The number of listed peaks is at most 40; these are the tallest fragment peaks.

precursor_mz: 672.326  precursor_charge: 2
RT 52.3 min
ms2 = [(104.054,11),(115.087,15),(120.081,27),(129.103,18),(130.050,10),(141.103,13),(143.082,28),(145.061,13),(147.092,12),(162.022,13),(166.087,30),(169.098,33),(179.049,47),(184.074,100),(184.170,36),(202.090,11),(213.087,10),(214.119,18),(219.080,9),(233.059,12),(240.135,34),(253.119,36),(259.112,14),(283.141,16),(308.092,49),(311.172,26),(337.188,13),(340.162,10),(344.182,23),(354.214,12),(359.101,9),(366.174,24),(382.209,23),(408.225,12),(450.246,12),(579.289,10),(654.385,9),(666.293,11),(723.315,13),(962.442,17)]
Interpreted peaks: y1 = 166.087 | y2 = 253.119 | y6 = 666.293 | y7 = 723.315 | y10 = 962.442 | b2 = 143.082 | b3 = 214.119 | b4 = 311.172 | b5 = 382.209 | a2 = 115.087 | a5 = 354.214 | int(AAP) = 240.135 | int(PGQ) = 283.141 | int(APAP) = 337.188 | int(GPGQ) = 340.162 | int(PAPAA) = 408.225 | imm. M = 104.054 | imm. F = 120.081
ID: AAAPAPAAGPGQMSF, very high
Modified residues: none; Molecular formula: C59H90N16O18S; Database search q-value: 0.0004; Protein match: ATP synthase F(1) complex subunit delta, mitochondrial (Atp5f1d, Q9D3D9); Neutral mass: 1342.637 Da; Stretches of unproven order: P6-A8, P10-M13

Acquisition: Material from Mus musculus was analysed. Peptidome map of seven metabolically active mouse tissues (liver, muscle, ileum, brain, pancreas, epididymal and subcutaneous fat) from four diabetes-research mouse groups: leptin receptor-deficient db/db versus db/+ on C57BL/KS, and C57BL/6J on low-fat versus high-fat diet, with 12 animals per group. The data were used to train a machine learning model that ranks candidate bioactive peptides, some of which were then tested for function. Was there a digestion step? No, the peptides were measured without protease treatment. Fragmentation type: HCD.